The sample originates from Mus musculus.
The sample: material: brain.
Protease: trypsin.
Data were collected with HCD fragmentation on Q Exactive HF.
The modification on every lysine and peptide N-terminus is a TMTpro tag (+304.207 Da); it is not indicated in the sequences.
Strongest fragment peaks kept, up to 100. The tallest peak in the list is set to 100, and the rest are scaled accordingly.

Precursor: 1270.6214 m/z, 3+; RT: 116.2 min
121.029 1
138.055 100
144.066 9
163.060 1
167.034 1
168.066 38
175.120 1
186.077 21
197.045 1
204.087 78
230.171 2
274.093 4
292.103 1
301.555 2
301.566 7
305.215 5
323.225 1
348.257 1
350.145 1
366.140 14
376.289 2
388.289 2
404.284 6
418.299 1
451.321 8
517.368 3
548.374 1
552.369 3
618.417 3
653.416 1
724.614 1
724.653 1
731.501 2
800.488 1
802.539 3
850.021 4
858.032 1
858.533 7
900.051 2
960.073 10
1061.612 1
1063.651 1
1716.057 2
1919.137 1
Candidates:
  VLTLANFTTK plus an N-glycan near 2093 Da; its composition is open, taking the precursor as the M+1 isotope peak - 0.90
Observed mass: 3808.842 Da
Ions assigned: HexNAc fragment = 138.055; HexNAc = 204.087; HexNAc-2H2O = 168.066; HexNAc-H2O = 186.077; HexHexNAc = 366.140; Y1^2 = 960.073; HexNAc fragment = 144.066; y1 = 451.321; Y0^2 = 858.533; b1 = 404.284; whole tag = 305.215; y2 = 552.369; b3 = 618.417; b2 = 517.368; b5 = 802.539; a1 = 376.289; Y0 = 1716.057; b4 = 731.501; y3 = 653.416; b7 = 1063.651; Y1 = 1919.137; y4 = 800.488; Y2^2 = 1061.612